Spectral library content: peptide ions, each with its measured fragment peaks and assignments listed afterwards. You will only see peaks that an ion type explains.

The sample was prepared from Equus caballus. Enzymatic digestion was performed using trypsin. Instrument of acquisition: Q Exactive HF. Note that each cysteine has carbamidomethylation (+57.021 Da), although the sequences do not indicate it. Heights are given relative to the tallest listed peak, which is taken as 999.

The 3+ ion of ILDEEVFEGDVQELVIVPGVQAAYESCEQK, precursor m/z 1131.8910
1565.727;106 "y14" / 1503.687;177 "b13" / 1466.660;999 "y13" / 1449.650;89 "y13-H2O iso1" / 1448.644;55 "y13-H2O" / 1374.647;86 "b12" / 1369.607;98 "y12" / 1246.585;174 "b11"
1213.517;136 "y10" / 1196.492;112 "y10-NH3" / 1147.518;251 "b10" / 1085.457;214 "y9" / 1014.419;215 "y8" / 975.467;133 "b8" / 943.382;226 "y7" / 846.426;163 "b7"
780.322;183 "y6" / 733.836;74 "y13++" / 699.357;354 "b6" / 651.277;248 "y5" / 600.289;164 "b5" / 564.244;89 "y4" / 524.282;149 "PGVQAA internal" / 487.203;137 "LDEE internal"
473.188;115 "DEEV internal" / 471.243;76 "b4" / 470.262;54 "VQEL internal" / 453.244;173 "PGVQA internal" / 386.204;68 "y3-H2O" / 382.209;248 "PGVQ internal" / 374.120;155 "DEE internal" / 371.192;120 "QEL internal"
358.160;101 "LDE internal" / 357.177;61 "VQE internal" / 342.203;173 "b3" / 275.172;80 "y2" / 259.093;68 "EE internal" / 258.146;68 "y2-NH3" / 258.109;318 "QE internal" / 254.150;228 "VPG internal"
245.077;82 "DE internal" / 241.082;79 "EE-H2O internal" / 228.135;101 "VQ internal" / 227.176;78 "b2" / 213.160;112 "LV internal" / 199.181;137 "a2" / 185.165;138 "LV-CO internal" / 155.082;294 "PG internal"
136.076;90 "imm. Y"
Confidence: very strong